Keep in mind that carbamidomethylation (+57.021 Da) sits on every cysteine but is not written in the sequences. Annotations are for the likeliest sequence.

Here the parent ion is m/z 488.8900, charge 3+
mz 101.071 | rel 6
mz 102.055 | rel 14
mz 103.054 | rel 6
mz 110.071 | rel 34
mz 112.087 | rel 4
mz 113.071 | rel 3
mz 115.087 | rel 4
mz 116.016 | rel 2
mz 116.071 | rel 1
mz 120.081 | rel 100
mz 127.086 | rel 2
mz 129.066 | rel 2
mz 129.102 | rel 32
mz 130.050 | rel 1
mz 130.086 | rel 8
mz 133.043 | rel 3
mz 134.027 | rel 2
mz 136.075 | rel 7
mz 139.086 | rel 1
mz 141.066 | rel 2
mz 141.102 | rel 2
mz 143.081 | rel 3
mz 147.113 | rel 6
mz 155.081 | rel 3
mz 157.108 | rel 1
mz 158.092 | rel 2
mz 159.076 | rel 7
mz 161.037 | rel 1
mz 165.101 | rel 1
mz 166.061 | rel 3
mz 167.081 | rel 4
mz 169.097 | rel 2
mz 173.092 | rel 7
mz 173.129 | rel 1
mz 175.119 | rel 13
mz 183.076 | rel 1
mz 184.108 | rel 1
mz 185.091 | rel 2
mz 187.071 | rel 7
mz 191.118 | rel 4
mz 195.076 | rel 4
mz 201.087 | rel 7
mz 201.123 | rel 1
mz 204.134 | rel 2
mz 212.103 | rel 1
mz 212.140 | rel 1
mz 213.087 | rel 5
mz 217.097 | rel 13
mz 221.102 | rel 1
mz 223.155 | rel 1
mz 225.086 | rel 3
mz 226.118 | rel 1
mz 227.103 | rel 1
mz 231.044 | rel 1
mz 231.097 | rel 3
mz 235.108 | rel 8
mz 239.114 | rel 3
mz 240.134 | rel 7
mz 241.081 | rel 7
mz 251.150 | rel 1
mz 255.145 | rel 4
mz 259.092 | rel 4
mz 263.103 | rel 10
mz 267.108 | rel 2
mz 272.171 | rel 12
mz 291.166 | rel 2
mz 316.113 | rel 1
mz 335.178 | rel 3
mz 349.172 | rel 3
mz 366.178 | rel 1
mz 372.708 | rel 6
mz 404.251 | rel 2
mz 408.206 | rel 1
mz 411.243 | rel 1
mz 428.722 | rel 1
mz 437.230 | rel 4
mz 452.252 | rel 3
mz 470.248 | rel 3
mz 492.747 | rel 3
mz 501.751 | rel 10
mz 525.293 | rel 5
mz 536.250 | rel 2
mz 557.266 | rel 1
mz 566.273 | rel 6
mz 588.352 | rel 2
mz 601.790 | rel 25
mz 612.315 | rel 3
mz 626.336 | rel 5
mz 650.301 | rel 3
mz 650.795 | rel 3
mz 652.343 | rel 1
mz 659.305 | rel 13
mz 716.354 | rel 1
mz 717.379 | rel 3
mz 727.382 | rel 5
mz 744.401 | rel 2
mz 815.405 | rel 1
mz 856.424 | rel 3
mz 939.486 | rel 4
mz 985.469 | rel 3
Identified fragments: [(175.119, "y1 +R"), (272.171, "y2 +P"), (372.708, "y6++"), (437.230, "y7++ +E"), (501.751, "y8++ +E"), (566.273, "y9++ +E"), (601.790, "y10++ +A"), (659.305, "y11++ +D"), (263.103, "b2 +FD"), (157.108, "y1-H2O"), (158.092, "y1-NH3"), (255.145, "y2-NH3"), (411.243, "y3-NH3"), (525.293, "y4-NH3"), (626.336, "y5-NH3"), (727.382, "y6-NH3"), (856.424, "y7-NH3"), (985.469, "y8-NH3"), (492.747, "y8-H2O++"), (557.266, "y9-H2O++"), (650.301, "y11-H2O++"), (650.795, "y11-NH3++"), (235.108, "a2"), (159.076, "internal DA-CO"), (173.092, "internal AE-CO"), (183.076, "internal AE-H2O"), (187.071, "internal DA"), (201.087, "internal AE"), (213.087, "internal ET-H2O"), (231.097, "internal ET"), (241.081, "internal EE-H2O"), (259.092, "internal EE"), (316.113, "internal DAE"), (102.055, "Imm-E"), (112.087, "Imm-R-NH3"), (120.081, "Imm-F")]
ID: FDAEEETTNRPR (confidence 0.90)
Mods: none
Formula: C60H93N19O24
Mass error: -10.9 ppm
Share of listed intensity explained: 57%
Cleavages seen: 8 of 11
Residues whose order the peaks leave open: T7-R10

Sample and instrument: Species sampled: Homo sapiens. Experimental condition: material: colon mucosa biopsy (sigmoid); clinical group: ulcerative colitis (non-inflamed tissue); method: nanoLC C18, Q Exactive Plus, positive DDA, label-free. The data were collected using HCD fragmentation.